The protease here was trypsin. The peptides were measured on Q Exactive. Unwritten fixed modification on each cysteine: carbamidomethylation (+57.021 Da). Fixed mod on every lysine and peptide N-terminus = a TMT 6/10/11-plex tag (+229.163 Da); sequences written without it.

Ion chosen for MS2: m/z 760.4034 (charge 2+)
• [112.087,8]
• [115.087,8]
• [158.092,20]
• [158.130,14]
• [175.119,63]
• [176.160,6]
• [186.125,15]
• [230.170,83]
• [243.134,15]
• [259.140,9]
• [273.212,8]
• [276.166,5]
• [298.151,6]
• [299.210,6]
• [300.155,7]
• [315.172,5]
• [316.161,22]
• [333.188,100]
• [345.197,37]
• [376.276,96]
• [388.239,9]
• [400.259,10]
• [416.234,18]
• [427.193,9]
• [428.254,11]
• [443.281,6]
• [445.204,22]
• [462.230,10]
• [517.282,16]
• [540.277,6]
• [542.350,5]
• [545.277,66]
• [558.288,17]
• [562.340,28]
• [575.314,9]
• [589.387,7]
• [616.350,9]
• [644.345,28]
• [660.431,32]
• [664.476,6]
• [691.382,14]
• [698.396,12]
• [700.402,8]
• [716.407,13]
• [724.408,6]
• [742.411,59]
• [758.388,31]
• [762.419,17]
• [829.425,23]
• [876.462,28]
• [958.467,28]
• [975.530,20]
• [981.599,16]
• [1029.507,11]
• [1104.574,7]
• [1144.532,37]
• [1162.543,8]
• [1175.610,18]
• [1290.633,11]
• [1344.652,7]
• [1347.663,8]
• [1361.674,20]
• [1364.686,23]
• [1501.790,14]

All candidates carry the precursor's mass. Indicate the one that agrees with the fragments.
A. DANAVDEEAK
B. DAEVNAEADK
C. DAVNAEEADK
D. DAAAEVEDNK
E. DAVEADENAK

B.

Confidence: 0.99
Peak labels:
ion	m/z
y(1)	376.276
whole tag	230.170
b(3)	545.277
b(1)	345.197
b(9)	1144.532
b(5)	758.388
b(7)	958.467
y(3)	562.340
y(6)	876.462
b(4)	644.345
b(6)	829.425
y(7)	975.530
y(9)	1175.610
b(2)	416.234
y(5)	762.419
a(3)	517.282
y(4)	691.382
b(8)	1029.507
a(4)	616.350
a(2)	388.239
y(8)	1104.574
internal AEV	300.155